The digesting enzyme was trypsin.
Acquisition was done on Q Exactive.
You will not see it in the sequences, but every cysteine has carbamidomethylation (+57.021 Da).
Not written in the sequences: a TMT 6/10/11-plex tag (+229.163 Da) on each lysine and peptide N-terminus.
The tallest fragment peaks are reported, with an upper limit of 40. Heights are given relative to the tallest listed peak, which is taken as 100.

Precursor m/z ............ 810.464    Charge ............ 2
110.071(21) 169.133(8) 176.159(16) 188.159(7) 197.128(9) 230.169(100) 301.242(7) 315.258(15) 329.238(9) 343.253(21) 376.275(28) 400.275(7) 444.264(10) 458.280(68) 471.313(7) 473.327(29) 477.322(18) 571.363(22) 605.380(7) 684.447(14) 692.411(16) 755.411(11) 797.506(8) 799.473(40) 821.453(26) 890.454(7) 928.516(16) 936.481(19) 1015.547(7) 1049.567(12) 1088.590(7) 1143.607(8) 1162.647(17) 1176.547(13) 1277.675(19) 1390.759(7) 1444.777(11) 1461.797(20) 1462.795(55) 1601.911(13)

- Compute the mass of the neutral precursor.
  That works out to 1618.913 Da: (m/z − 1.00728) × 2.

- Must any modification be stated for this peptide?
  Modifications to report: none.

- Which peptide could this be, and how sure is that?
  IDLLDESQTK [high, 99%]

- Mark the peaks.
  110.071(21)[?] 169.133(8)[?] 176.159(16)[?] 188.159(7)[?] 197.128(9)[?] 230.169(100)[tag ion] 301.242(7)[?] 315.258(15)[a1] 329.238(9)[?] 343.253(21)[b1] 376.275(28)[y1] 400.275(7)[?] 444.264(10)[?] 458.280(68)[b2] 471.313(7)[?] 473.327(29)[?] 477.322(18)[y2] 571.363(22)[b3] 605.380(7)[y3] 684.447(14)[b4] 692.411(16)[y4] 755.411(11)[?] 797.506(8)[?] 799.473(40)[b5] 821.453(26)[y5] 890.454(7)[?] 928.516(16)[b6] 936.481(19)[y6] 1015.547(7)[b7] 1049.567(12)[y7] 1088.590(7)[?] 1143.607(8)[b8] 1162.647(17)[y8] 1176.547(13)[?] 1277.675(19)[y9] 1390.759(7)[?] 1444.777(11)[?] 1461.797(20)[?] 1462.795(55)[?] 1601.911(13)[?]

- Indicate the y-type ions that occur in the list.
  y1, y2, y3, y4, y5, y6, y7, y8 and y9.

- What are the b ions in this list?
  b1, b2, b3, b4, b5, b6, b7 and b8.